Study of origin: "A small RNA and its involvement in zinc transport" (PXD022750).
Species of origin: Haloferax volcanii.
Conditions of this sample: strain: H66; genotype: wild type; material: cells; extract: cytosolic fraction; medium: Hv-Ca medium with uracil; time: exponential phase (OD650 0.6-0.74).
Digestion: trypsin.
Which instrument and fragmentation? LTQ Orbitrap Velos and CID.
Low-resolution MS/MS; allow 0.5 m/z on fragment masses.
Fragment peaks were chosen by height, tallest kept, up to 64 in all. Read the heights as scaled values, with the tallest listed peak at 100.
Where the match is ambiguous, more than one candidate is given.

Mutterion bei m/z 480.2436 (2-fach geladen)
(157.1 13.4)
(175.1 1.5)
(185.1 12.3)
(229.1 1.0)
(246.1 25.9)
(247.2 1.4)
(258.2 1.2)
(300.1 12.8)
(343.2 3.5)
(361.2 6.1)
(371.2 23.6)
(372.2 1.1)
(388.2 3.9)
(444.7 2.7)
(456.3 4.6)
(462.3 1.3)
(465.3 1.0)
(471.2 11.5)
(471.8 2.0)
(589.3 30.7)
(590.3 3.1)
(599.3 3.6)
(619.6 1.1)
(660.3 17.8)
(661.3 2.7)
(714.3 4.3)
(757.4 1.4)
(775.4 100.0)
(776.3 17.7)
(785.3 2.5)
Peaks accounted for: 775.4 y(7), 589.3 y(5), 246.1 y(2), 371.2 b(4), 660.3 y(6), 776.3 y(7) iso1, 157.1 a(2) or y(1)-H2O, 300.1 b(3), 185.1 b(2), 471.2 precursor-H2O(2+), 361.2 y(3), 456.3 a(5), 714.3 b(7), 388.2 y(7)(2+), 599.3 b(6), 590.3 y(5) iso1, 661.3 y(6) iso1, 444.7 y(8)(2+), 785.3 b(8), 175.1 y(1), 372.2 b(4) iso1
Interpretation: AIDALDDAR
Posterior probability: 99%
Could also be: none
Mods: none
Molecular formula: C39H66N12O16
Monoisotopic mass: 958.4720 Da
Intensity explained: 96%
Bond coverage: 7 of 8
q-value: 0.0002